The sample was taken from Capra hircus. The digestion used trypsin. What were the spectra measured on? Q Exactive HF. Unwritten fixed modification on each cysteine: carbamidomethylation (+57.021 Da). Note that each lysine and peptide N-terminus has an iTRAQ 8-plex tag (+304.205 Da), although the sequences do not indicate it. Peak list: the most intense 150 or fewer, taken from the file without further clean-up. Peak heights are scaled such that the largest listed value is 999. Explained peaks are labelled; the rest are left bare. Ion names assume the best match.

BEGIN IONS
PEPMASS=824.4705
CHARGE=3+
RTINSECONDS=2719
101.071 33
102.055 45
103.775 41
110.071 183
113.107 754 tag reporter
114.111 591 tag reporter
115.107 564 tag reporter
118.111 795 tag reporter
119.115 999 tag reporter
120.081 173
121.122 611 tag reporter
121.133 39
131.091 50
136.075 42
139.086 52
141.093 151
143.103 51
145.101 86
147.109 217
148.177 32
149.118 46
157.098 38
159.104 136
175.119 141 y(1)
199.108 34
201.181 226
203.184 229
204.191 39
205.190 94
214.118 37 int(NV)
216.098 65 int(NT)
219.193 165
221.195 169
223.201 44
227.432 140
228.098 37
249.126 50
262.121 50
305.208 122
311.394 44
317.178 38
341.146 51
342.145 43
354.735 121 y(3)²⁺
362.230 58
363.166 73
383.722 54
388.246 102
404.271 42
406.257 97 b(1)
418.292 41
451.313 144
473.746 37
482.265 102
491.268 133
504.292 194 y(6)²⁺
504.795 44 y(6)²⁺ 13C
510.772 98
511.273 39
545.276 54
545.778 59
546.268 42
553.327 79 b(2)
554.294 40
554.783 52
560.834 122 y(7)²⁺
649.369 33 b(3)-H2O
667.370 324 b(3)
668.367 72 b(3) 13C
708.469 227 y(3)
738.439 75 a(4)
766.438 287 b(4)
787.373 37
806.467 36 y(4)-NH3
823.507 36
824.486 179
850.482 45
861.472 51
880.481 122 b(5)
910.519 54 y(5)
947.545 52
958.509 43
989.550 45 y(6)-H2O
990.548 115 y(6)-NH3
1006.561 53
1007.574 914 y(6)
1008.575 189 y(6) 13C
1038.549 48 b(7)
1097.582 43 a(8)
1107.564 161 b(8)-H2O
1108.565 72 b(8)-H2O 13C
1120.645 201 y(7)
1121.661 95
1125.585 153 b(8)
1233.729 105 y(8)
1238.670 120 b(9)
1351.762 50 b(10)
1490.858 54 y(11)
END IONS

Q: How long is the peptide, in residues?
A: Residues: 17.

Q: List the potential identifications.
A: TFNVNTGSLLLPSDTKR 0.99

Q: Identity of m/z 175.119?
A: m/z 175.119 is identified as y(1), representing the last residue (R), charge 1+.